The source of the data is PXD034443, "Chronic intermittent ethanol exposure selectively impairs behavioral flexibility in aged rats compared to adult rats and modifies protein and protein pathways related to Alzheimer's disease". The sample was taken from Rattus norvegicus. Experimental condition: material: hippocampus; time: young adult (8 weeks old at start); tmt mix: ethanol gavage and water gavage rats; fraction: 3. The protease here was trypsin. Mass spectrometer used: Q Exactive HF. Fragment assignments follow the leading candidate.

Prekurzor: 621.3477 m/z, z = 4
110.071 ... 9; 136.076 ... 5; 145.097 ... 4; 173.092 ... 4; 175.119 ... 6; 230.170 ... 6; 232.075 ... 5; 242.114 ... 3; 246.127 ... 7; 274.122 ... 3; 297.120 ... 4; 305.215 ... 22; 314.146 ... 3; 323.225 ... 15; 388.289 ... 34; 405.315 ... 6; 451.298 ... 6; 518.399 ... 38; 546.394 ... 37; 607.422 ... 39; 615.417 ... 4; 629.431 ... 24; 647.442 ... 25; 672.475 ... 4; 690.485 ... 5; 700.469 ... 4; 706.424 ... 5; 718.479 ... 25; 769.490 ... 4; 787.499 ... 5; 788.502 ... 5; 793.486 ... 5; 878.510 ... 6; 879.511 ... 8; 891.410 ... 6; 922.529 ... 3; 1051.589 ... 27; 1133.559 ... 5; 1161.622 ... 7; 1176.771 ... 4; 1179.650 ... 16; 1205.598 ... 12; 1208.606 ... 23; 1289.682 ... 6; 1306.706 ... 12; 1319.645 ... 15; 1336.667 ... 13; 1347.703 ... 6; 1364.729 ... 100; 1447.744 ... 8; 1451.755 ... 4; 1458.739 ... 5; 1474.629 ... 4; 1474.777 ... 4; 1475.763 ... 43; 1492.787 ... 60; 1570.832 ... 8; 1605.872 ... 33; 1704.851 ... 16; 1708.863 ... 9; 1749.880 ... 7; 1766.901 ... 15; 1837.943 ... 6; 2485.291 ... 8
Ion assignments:
mz,ion
175.12,y1
607.42,y2
793.49,y4
922.53,y5
1306.71,y9
546.39,b2
647.44,b3
718.48,b4
878.51,b5
1161.62,y8-NH3
1289.68,y9-NH3
629.43,b3-H2O
700.47,b4-H2O
405.32,a1
518.40,a2
690.49,a4
314.15,int. QGQ
305.22,intact tag
Best hit: K[TMTpro]LTAC[Carbamidomethyl]LQGQQGAEADK[TMTpro]R [very likely, 85%]; or [TMTpro]-KLTAC[Carbamidomethyl]LQGQQGAEADK[TMTpro]R [long shot, 15%]
Precursor mass error: -0.1 ppm
Share of listed intensity explained: 31%
Bond coverage: 9 of 16
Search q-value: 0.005
Organism: Rattus norvegicus
Residues whose order the peaks leave open: K1-L2, L6-G8, Q9-A12, A14-D15